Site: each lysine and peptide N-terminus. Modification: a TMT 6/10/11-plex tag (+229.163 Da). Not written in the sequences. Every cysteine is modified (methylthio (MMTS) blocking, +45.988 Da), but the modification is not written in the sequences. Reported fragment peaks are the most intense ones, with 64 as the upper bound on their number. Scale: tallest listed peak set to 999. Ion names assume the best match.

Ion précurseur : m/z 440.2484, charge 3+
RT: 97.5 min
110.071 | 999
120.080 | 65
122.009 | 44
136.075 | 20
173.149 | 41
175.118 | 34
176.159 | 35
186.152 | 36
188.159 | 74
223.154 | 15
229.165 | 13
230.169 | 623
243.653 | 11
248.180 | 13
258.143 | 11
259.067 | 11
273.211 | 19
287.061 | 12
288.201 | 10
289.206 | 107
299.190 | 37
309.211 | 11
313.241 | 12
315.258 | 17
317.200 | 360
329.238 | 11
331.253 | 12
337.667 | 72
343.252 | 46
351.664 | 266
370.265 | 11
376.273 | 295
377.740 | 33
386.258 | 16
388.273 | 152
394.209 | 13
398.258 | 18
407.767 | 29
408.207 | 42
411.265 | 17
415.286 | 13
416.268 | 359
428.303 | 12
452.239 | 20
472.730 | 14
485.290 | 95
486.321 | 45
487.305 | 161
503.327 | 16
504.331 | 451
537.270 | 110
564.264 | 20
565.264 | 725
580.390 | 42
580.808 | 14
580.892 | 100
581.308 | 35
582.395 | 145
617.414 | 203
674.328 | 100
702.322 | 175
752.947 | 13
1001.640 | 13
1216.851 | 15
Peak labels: {"376.273": "y1", "504.331": "y2", "617.414": "y3", "309.211": "y3^2", "377.740": "y4^2", "452.239": "y5^2", "317.200": "b1", "416.268": "b2", "565.264": "b3", "702.322": "b4", "351.664": "b4^2", "408.207": "b5^2", "486.321": "y2-H2O", "487.305": "y2-NH3", "398.258": "b2-H2O", "289.206": "a1", "388.273": "a2", "537.270": "a3", "674.328": "a4", "259.067": "internal CH-CO", "287.061": "internal CH", "110.071": "Imm-H", "230.169": "whole tag"}
Leading candidate: SVCHLQK
Assignment confidence: high, 99%
Other candidates: n/a
PTMs: only the fixed ones; Calculated monoisotopic mass: 1317.7303 Da; Explained intensity: 81%; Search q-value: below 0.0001; Precursor neutral mass: 1317.723 Da; Residues the ladder does not order: none

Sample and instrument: The study covers Mus musculus and Rattus norvegicus. Enzyme used for proteolysis: trypsin. Instrument | Q Exactive HF.